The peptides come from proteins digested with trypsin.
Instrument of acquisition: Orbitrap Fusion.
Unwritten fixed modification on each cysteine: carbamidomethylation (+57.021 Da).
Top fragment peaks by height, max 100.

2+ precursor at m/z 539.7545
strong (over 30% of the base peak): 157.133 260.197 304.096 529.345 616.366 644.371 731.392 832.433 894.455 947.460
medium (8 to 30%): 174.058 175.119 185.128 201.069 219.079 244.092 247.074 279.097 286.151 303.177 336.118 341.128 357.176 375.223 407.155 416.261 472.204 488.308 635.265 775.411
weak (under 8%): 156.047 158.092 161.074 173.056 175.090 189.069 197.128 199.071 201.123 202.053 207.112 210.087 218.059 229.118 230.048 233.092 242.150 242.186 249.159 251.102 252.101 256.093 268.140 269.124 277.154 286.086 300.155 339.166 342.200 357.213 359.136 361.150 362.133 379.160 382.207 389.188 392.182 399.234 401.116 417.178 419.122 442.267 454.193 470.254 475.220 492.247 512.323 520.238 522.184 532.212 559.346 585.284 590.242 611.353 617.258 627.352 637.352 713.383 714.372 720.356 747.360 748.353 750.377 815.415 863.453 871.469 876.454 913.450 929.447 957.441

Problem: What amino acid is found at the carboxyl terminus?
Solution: Arginine, symbol R.

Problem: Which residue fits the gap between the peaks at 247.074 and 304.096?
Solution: gap=57.022; residue=glycine (G); residue mass=57.021

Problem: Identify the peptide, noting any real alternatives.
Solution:
- MDGMDLLQR (prob. 0.99)

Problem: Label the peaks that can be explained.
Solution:
y1-NH3 158.09
y1 175.12
a2 219.08
b2 247.07
b3-H2O 286.09
y2-NH3 286.15
y2 303.18
b3 304.10
internal DLL 342.20
y3-NH3 399.23
y3 416.26
internal GMDL 417.18
internal DGMD 419.12
y4-NH3 512.32
y4 529.35
y5 644.37
y6 775.41
y7 832.43
y8-H2O 929.45
y8 947.46
Apparently also in the isolation window: ALYDGALDLK (2+, m/z 539.79): b2 185.13, y2 260.20, y3 375.22, y4 488.31, b5 520.24, y5 559.35, y6 616.37, y7 731.39, y8 894.46